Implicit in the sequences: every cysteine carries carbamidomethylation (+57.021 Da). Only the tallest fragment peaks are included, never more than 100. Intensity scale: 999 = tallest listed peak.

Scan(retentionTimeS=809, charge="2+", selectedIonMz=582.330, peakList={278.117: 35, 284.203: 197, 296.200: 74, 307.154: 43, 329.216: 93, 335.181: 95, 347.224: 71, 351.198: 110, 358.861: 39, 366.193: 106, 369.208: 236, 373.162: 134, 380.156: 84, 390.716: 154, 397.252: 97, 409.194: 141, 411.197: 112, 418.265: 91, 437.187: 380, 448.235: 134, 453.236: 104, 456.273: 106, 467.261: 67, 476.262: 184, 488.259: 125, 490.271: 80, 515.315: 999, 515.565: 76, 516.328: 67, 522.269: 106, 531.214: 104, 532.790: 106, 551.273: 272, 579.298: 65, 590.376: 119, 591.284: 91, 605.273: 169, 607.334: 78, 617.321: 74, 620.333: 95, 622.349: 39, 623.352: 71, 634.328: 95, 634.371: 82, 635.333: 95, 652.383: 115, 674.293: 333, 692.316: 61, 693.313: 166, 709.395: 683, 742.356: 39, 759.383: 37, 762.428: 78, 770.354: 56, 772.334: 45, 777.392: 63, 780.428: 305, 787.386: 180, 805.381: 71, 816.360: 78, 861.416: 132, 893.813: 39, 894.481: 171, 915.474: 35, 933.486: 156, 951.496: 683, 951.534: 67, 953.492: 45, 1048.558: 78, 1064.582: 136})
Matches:
* VLGNAGHPASLK (moderate)
* VLGNAGHPASIK (very low)
I/L variants: identical fragment masses.
Precursor neutral mass: 1162.645 Da
Peaks accounted for for the first candidate: 329.22 y3-18; 347.22 y3; 369.21 int(PASL); 390.72 y8^2; 418.27 y4; 476.26 y10^2; 515.32 y5; 532.79 y11^2; 634.37 y6-18; 652.38 y6; 709.40 y7; 762.43 y8-18; 780.43 y8; 894.48 y9; 933.49 y10-18; 951.50 y10; 1064.58 y11

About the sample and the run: The proteins had been digested by trypsin. Mass spectrometer: timsTOF Pro.